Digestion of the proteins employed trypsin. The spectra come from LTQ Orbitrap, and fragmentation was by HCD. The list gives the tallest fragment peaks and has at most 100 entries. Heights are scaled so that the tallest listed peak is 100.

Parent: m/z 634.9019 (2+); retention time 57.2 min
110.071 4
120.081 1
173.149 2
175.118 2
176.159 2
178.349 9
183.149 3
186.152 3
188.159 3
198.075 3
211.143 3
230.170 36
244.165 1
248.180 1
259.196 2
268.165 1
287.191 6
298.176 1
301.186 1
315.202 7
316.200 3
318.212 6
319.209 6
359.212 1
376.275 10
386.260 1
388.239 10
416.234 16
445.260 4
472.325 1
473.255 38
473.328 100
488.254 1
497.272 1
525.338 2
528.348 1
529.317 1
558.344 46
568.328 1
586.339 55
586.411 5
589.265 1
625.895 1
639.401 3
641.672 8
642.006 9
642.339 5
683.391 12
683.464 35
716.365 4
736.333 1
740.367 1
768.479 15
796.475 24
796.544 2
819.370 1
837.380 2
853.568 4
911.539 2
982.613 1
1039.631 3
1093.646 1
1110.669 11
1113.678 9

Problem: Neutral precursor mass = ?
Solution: The neutral mass is 1267.789 Da, from (m/z − 1.00728) × 2.

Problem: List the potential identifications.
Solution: [+229.1629]-GEGLPLPK[+229.1629]
Match confidence: very high
Alternative assignments: none

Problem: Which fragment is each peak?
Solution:
376.275  y1+
473.328  y2+
586.411  y3+
683.464  y4+
796.544  y5+
853.568  y6+
982.613  y7+
287.191  b1+
416.234  b2+
473.255  b3+
586.339  b4+
683.391  b5+
796.475  b6+
568.328  b4-H2O+
259.196  a1+
388.239  a2+
445.260  a3+
558.344  a4+
768.479  a6+
625.895  precursor-H2O++
183.149  int(LP-CO)
211.143  int(LP)
268.165  int(GLP)
230.170  cleaved tag